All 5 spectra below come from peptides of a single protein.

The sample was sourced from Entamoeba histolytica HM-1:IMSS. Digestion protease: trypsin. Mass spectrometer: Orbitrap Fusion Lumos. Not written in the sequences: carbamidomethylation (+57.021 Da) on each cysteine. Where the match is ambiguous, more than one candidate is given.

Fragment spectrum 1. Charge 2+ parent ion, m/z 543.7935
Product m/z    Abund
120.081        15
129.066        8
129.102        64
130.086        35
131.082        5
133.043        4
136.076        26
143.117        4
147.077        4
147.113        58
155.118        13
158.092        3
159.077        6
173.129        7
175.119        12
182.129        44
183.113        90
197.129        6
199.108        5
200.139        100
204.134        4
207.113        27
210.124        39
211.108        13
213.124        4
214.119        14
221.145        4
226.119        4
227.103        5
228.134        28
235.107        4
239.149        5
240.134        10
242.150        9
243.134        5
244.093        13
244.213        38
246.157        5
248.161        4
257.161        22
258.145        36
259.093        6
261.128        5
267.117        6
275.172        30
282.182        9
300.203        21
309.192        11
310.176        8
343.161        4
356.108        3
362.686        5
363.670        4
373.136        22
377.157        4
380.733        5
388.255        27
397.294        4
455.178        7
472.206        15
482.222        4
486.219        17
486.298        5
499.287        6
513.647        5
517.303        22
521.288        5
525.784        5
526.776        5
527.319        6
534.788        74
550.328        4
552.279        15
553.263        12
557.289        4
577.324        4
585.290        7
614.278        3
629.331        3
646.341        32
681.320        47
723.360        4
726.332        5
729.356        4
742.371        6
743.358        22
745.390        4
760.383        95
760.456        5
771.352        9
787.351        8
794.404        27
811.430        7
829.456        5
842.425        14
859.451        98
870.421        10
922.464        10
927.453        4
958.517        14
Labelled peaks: {"200.139": "a2", "859.451": "y7", "760.383": "y6", "534.788": "prec-18^2", "129.102": "y1-18", "147.113": "y1", "681.320": "b6-18", "210.124": "b2-18", "258.145": "y2-17", "130.086": "y1-17", "646.341": "y5", "275.172": "y2", "228.134": "b2", "794.404": "b7-18", "388.255": "y3", "743.358": "y6-17", "517.303": "y4", "257.161": "y2-18", "373.136": "int NEE", "486.219": "int NEEL", "552.279": "b5-18", "472.206": "int VNEE", "842.425": "y7-17", "214.119": "int VN", "958.517": "y8", "211.108": "b2-17", "244.093": "int NE", "553.263": "b5-17", "309.192": "b3-18", "922.464": "b8-18", "242.150": "int LQ", "310.176": "b3-17", "742.371": "y6-18", "499.287": "y4-18", "259.093": "int EE", "243.134": "int EL", "343.161": "int VNE"}
Sequences that fit:
* QVVNEELQK (confidence 99%)

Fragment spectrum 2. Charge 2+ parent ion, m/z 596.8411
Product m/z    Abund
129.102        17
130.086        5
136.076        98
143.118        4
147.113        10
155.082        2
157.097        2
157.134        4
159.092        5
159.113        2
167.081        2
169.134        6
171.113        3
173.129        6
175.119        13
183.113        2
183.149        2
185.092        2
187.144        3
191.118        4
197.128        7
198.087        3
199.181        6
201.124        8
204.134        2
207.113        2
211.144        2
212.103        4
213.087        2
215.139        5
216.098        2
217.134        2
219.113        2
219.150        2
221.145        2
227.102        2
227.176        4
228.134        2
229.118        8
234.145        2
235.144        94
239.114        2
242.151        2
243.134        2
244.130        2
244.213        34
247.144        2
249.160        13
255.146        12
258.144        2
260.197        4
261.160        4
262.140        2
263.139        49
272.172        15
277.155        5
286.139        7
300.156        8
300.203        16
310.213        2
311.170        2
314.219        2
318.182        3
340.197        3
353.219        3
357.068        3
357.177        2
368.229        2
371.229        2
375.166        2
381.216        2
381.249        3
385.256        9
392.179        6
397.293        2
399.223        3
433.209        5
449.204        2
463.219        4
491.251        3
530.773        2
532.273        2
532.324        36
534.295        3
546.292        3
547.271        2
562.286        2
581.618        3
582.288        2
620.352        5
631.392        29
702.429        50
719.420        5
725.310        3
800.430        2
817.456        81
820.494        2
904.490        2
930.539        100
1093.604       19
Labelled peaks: {"930.539": "y8", "136.076": "imm(Y)", "235.144": "a2", "817.456": "y7", "702.429": "y6", "263.139": "b2", "532.324": "y4", "631.392": "y5", "1093.604": "y9", "272.172": "y2", "249.160": "int YL-28", "175.119": "y1", "255.146": "y2-17", "385.256": "y3", "229.118": "int LD", "201.124": "int LD-28", "300.156": "int LDA", "286.139": "int DAV", "392.179": "int YLD", "277.155": "int YL", "433.209": "int DAVF", "143.118": "int AV-28", "463.219": "int YLDA", "261.160": "int FL", "399.223": "int LDAV", "171.113": "int AV", "318.182": "int AVF", "491.251": "b4", "534.295": "a5", "562.286": "b5", "800.430": "y7-17", "211.144": "int LP", "183.149": "int LP-28", "219.150": "int VF-28", "247.144": "int VF", "368.229": "y3-17"}
Sequences that fit:
* VYLDAVFLPR (confidence 99%)

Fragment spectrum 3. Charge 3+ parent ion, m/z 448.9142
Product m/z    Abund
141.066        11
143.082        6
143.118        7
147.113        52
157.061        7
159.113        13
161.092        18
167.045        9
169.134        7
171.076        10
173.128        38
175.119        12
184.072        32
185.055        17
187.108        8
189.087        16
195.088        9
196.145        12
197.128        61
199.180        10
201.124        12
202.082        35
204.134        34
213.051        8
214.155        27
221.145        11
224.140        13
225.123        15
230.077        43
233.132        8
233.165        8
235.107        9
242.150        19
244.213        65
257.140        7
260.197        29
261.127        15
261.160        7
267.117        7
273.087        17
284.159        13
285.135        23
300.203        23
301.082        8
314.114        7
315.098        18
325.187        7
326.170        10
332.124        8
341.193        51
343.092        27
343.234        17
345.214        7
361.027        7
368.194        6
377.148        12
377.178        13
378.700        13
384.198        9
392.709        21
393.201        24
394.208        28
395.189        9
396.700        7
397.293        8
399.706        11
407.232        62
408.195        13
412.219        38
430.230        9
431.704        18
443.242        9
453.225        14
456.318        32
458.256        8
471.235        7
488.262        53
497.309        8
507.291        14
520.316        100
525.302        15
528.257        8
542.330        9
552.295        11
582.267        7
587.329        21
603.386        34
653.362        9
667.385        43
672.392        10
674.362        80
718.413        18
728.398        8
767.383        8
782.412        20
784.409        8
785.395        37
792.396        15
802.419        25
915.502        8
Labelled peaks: {"674.362": "y6", "488.262": "y4", "147.113": "y1", "341.193": "y3", "412.219": "b4-18", "785.395": "y7-17", "204.134": "y2", "214.155": "a2", "802.419": "y7", "393.201": "y7-17^2", "587.329": "y5", "392.709": "y7-18^2", "242.150": "b2", "525.302": "b5-18", "225.123": "b2-17", "224.140": "b2-18", "552.295": "y10^2", "326.170": "b3-17", "653.362": "b6-18", "443.242": "prec-17^3", "430.230": "b4", "784.409": "y7-18", "187.108": "y2-17", "458.256": "y8^2", "915.502": "y8", "325.187": "b3-18", "471.235": "y4-17"}
Sequences that fit:
* QLTSLQSVFHGK (confidence 99%)
Another precursor seems to contribute: NDFLM[Oxidation]IK [z=2] - b2 230.077, y2 260.197, b3 377.148, y3 407.232, y4 520.316, y5 667.385, y6 782.412

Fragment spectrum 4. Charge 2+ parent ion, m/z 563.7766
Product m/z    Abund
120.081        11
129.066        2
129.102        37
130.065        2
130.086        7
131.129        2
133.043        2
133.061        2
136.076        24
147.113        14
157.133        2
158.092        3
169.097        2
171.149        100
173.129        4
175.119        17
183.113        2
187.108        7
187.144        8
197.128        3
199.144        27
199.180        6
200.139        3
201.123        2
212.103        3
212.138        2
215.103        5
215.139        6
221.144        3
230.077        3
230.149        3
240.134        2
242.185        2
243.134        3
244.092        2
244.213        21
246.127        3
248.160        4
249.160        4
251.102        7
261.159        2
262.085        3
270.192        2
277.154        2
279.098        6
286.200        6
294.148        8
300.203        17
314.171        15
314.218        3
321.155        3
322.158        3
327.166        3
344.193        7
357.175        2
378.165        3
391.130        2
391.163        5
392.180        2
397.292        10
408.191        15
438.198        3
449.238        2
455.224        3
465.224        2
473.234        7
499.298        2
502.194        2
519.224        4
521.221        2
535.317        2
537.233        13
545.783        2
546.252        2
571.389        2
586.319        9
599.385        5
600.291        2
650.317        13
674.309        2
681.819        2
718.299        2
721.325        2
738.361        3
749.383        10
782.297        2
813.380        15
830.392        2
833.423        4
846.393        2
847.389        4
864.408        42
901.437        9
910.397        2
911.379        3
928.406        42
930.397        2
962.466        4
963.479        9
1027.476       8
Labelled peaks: {"171.149": "a2", "928.406": "y7", "864.408": "y7-64", "129.102": "y1-18", "199.144": "b2", "136.076": "imm(Y)", "813.380": "y6", "314.171": "b3", "408.191": "y3", "147.113": "y1", "650.317": "y5", "537.233": "y4", "749.383": "y6-64", "963.479": "y8-64", "586.319": "y5-64", "294.148": "y2", "1027.476": "y8", "251.102": "int DY-28", "473.234": "y4-64", "187.108": "int VD-28", "344.193": "y3-64", "130.086": "y1-17", "215.139": "int LE-28", "279.098": "int DY", "215.103": "int VD", "391.163": "y3-17", "519.224": "y4-18", "249.160": "int YL-28", "243.134": "int LE", "262.085": "int NM[Oxidation]", "378.165": "int VDY", "230.149": "y2-64", "911.379": "y7-17", "521.221": "int DYLE", "910.397": "y7-18", "392.180": "int DYL", "277.154": "int YL", "357.175": "int LEN", "244.092": "int EN", "391.130": "int ENM[Oxidation]"}
Sequences that fit:
* VVDYLENM[Oxidation]K (confidence 99%)

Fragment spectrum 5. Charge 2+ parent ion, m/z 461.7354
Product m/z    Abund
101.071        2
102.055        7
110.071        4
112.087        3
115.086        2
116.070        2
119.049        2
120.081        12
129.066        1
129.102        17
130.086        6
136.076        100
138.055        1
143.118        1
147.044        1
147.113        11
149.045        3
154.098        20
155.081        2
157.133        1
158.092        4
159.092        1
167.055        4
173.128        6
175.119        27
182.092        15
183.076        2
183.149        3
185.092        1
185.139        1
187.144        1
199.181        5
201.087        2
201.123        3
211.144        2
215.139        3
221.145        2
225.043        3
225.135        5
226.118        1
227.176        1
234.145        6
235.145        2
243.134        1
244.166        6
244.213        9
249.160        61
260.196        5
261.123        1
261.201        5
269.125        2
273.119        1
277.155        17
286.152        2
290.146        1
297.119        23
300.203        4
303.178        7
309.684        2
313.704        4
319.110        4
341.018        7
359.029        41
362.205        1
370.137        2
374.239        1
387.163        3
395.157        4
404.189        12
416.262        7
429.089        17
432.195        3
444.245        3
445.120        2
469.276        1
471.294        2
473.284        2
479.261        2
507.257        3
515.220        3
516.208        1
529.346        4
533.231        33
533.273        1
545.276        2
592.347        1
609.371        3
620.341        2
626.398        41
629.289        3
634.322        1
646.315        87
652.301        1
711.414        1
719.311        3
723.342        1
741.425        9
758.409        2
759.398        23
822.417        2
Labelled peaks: {"136.076": "imm(Y)", "646.315": "y5", "249.160": "a2", "533.231": "y4", "175.119": "y1", "759.398": "y6", "277.155": "b2", "404.189": "y3", "102.055": "imm(E)", "199.181": "int LI-28", "158.092": "y1-17", "629.289": "y5-17", "515.220": "y4-18", "215.139": "int IE-28", "387.163": "y3-17", "112.087": "imm(R-17)", "243.134": "int IE", "227.176": "int LI", "516.208": "y4-17", "290.146": "y2", "273.119": "y2-17"}
Sequences that fit:
* YLIENDR (confidence 99%)

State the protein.
Zn-dependent peptidase, putative (EHI_124430, C4LZH9).

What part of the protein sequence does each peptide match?
VYLDAVFLPR (117-126), QVVNEELQK (353-361), YLIENDR (441-447), QLTSLQSVFHGK (752-763), VVDYLENMK (862-870).

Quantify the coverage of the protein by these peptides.
47 of 969 amino acid residues (5%).